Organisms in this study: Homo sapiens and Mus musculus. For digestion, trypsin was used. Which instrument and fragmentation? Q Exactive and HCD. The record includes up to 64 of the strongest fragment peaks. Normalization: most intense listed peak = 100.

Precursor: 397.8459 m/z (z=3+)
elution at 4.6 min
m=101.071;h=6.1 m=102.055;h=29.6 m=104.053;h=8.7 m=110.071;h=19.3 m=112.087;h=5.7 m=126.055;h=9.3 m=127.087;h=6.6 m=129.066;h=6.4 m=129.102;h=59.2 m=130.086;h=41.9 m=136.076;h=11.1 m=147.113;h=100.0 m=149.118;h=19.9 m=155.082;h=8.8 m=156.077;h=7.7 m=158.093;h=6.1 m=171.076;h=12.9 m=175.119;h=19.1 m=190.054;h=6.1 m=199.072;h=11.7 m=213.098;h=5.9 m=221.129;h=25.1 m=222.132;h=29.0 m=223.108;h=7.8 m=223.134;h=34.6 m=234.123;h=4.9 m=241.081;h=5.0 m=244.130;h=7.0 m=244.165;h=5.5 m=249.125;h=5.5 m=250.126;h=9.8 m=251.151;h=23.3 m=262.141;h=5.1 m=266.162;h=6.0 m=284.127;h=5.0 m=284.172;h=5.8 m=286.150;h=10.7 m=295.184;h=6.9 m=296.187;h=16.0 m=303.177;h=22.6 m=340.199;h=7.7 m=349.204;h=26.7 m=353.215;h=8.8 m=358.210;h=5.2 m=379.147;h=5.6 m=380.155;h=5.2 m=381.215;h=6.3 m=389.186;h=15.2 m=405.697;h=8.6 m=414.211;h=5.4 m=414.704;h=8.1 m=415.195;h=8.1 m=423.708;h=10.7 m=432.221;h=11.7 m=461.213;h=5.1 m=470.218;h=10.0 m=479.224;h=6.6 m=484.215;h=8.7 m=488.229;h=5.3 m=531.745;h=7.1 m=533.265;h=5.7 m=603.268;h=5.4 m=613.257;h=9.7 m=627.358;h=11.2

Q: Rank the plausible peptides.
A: ESEREEEQR
Reliability: near certain, 99%

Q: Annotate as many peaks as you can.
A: [(175.12, "y1"), (303.18, "y2"), (432.22, "y3"), (423.71, "y6²⁺"), (488.23, "y7²⁺"), (531.75, "y8²⁺"), (158.09, "y1-NH3"), (286.15, "y2-NH3"), (414.21, "y3-H2O"), (415.20, "y3-NH3"), (414.70, "y6-H2O²⁺"), (479.22, "y7-H2O²⁺"), (199.07, "b2-H2O"), (484.22, "b4-H2O"), (613.26, "b5-H2O"), (102.06, "a1"), (101.07, "Imm-Q"), (112.09, "Imm-R-NH3")]

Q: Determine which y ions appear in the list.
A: y1, y2, y3, y6, y7 and y8.

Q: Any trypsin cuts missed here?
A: 1 (after R4).